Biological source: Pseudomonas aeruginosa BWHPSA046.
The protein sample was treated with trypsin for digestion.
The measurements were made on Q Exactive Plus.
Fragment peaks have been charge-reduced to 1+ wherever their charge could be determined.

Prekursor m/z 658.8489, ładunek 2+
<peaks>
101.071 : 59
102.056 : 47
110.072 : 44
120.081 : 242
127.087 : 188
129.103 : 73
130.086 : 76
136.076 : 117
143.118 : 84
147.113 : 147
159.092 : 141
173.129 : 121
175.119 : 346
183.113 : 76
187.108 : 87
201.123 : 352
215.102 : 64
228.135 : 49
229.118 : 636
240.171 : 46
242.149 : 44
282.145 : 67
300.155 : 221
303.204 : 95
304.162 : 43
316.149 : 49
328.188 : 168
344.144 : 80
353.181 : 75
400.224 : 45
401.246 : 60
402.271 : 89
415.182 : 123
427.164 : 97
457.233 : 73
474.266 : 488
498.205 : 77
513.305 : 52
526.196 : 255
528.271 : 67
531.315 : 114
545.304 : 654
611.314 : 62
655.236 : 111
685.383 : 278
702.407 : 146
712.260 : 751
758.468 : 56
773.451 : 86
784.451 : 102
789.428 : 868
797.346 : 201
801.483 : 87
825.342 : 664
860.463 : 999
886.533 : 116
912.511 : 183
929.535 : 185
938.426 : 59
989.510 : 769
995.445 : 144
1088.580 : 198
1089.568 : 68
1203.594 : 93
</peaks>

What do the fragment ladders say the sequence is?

With a charge of 2+, the precursor at m/z 658.8489 amounts to 1315.683 Da as a neutral molecule.

y series, reading in from the C-terminus, initial value water plus a proton (19.018):
y1 175.119: +156.101 = R
y2 304.162: +129.043 = E
y4 474.266: +170.104 = a gap that could be A + V, or G + L/I
y5 545.304: +71.038 = A
y7 789.428: +244.124 = a gap that could be F + P, or L/I + M
y8 860.463: +71.035 = A
y9 989.510: +129.047 = E
y10 1088.580: +99.070 = V
y11 1203.594: +115.014 = D
From the last y ion to the intact peptide (MH+): 113.10 = L/I

Beginning at a proton (1.007), read the b ions from the N-terminus:
b2 229.118: +228.111 = a gap that could be D + L/I, or E + V, or M + P
b3 328.188: +99.070 = V
b4 457.233: +129.045 = E
b5 528.271: +71.038 = A

These singly charged ions give only part of the sequence: LDVEA[gap 244.124]A[gap 170.104]ER. L = Leu or Ile.

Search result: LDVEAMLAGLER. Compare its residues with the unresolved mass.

244.124 Da is ML, whose residues add up to 244.125.
170.104 Da is GL, whose residues add up to 170.106.
Whole peptide: calculated 1315.681 Da, measured 1315.683.

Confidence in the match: secure
Identified fragments: 102.056 (immonium E); 175.119 (y1+); 187.108 (int(DV-CO)); 201.123 (a2+); 215.102 (int(DV)); 229.118 (b2+); 242.149 (int(LAG)); 282.145 (int(VEA-H2O)); 300.155 (int(VEA)); 304.162 (y2+); 328.188 (b3+); 344.144 (int(DVE)); 400.224 (y3-NH3+); 415.182 (int(DVEA)); 457.233 (b4+); 474.266 (y4+); 528.271 (b5+); 545.304 (y5+); 789.428 (y7+); 860.463 (y8+); 989.510 (y9+); 1088.580 (y10+); 1203.594 (y11+)